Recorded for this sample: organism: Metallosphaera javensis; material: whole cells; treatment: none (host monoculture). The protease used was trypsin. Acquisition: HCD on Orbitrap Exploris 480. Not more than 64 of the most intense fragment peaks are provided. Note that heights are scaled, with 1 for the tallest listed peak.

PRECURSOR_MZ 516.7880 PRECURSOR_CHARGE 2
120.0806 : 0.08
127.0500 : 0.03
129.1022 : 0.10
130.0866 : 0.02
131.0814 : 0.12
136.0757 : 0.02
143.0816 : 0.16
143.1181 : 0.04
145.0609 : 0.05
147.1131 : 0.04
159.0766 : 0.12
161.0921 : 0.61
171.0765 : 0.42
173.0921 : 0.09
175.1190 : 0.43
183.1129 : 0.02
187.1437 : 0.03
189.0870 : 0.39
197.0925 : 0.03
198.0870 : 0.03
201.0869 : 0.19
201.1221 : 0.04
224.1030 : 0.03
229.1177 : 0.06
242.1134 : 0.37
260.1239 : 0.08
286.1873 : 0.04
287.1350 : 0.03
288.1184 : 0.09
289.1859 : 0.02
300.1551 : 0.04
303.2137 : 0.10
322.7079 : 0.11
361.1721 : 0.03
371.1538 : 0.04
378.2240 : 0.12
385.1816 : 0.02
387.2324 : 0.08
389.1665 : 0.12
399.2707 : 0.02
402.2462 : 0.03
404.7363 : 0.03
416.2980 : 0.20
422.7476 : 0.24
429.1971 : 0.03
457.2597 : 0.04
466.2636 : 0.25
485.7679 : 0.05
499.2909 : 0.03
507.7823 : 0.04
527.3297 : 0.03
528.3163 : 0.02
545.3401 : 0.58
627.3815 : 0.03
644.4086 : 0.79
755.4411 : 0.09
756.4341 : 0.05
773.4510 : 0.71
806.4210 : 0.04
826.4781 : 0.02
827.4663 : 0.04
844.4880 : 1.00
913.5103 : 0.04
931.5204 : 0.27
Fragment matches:
m/z 175.1190: y1 +R
m/z 303.2137: y2 +K
m/z 416.2980: y3 +I
m/z 545.3401: y4 +E
m/z 644.4086: y5 +V
m/z 322.7079: y5^2
m/z 773.4510: y6 +E
m/z 387.2324: y6^2
m/z 844.4880: y7 +A
m/z 422.7476: y7^2
m/z 931.5204: y8 +S
m/z 466.2636: y8^2
m/z 189.0870: b2 +TS
m/z 260.1239: b3 +A
m/z 389.1665: b4 +E
m/z 286.1873: y2-NH3
m/z 399.2707: y3-NH3
m/z 527.3297: y4-H2O
m/z 528.3163: y4-NH3
m/z 627.3815: y5-NH3
m/z 755.4411: y6-H2O
m/z 378.2240: y6-H2O^2
m/z 826.4781: y7-H2O
m/z 827.4663: y7-NH3
m/z 913.5103: y8-H2O
m/z 457.2597: y8-H2O^2
m/z 171.0765: b2-H2O
m/z 242.1134: b3-H2O
m/z 371.1538: b4-H2O
m/z 161.0921: a2
m/z 361.1721: a4
m/z 507.7823: precursor-H2O^2
m/z 131.0814: internal SA-CO
m/z 159.0766: internal SA
m/z 173.0921: internal AE-CO
m/z 201.0869: internal AE
m/z 201.1221: internal EV-CO
m/z 229.1177: internal EV
m/z 288.1184: internal SAE
m/z 300.1551: internal AEV
m/z 429.1971: internal AEVE
First choice: TSAEVEIKR, 99%
Calculated monoisotopic mass: 1031.5611 Da | Backbone bonds with an ion: 8 of 8 | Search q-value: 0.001 | Neutral mass: 1031.561 Da | Order not fixed by the main ion series: none